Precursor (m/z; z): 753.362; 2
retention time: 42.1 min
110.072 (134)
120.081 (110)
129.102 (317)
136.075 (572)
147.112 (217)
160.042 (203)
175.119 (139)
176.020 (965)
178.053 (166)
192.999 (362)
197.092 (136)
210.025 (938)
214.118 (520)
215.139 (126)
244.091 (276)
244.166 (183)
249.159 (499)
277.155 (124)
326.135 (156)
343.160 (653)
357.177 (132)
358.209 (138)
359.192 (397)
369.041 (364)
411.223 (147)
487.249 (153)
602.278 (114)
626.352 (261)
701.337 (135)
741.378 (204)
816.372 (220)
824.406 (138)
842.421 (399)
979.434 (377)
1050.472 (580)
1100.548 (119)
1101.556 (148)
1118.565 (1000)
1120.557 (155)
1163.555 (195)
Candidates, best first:
* VNEIAYDVDENPK, 0.99
Mods: none; Theoretical neutral mass: 1504.7046 Da; Explained intensity: 38%; Cleavages seen: 10 of 12; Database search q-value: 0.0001; Measured neutral mass: 1504.709 Da
Ion assignments: 129.102 [y1-H2O+], 136.075 [immonium Y], 147.112 [y1+], 197.092 [b2-NH3+], 214.118 [b2+], 244.166 [y2+], 326.135 [b3-NH3+], 343.160 [b3+], 357.177 [int. NEI], 358.209 [y3+], 487.249 [y4+], 602.278 [y5+], 816.372 [y7+], 979.434 [y8+], 1050.472 [y9+], 1163.555 [y10+]

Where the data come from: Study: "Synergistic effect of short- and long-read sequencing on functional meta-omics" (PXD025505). Proteins co-extracted from frozen feces (Qiagen AllPrep, APP buffer precipitation); 1 µg run into one SDS gel band, in-gel reduction, alkylation and trypsin digestion; nanoLC-MS/MS with a 120 min gradient on a Q Exactive HF, data-dependent top-10. The sample was digested using trypsin. The experiment used Q Exactive HF as its mass spectrometer.